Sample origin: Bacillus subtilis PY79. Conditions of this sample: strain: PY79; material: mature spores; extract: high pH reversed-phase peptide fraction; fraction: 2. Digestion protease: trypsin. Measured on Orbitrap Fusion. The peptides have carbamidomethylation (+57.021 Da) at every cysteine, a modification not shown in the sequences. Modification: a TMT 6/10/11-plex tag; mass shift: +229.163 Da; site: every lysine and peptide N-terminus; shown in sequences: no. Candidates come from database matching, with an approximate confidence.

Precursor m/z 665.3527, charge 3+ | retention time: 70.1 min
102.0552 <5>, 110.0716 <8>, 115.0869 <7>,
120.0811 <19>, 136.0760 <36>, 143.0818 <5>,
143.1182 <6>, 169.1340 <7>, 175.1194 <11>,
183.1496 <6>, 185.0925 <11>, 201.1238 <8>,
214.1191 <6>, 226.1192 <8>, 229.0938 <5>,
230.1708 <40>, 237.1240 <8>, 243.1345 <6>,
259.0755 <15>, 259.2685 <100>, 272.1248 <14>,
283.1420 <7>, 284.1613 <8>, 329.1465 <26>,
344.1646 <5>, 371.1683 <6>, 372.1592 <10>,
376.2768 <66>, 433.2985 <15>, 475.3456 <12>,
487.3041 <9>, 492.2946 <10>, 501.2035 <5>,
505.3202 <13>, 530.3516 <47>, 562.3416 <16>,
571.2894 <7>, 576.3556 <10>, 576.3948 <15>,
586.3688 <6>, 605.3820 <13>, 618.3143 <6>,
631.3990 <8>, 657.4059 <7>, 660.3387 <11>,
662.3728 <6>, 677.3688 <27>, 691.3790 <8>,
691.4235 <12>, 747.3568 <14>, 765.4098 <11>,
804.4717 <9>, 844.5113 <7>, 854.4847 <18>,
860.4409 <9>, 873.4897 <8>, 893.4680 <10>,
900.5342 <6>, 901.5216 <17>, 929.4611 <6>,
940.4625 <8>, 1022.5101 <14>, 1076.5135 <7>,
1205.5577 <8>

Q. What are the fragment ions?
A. 376.2768 y1+ +K | 605.3820 y3+ +TQ | 618.3143 b3+ +ICD | 747.3568 b4+ +E | 860.4409 b5+ +L | 1076.5135 b7+ +SE | 1205.5577 b8+ +E | 487.3041 y2-NH3+ | 900.5342 y6-H2O+ | 901.5216 y6-NH3+ | 929.4611 b6-H2O+ | 102.0552 immonium E | 230.1708 tag ion

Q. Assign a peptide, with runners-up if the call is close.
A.
1) ICDELSEELATQK	99%

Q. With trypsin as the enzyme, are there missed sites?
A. None were missed.

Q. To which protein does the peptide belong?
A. Uncharacterized protein YhaI (yhaI, O07517), residues 49 to 61.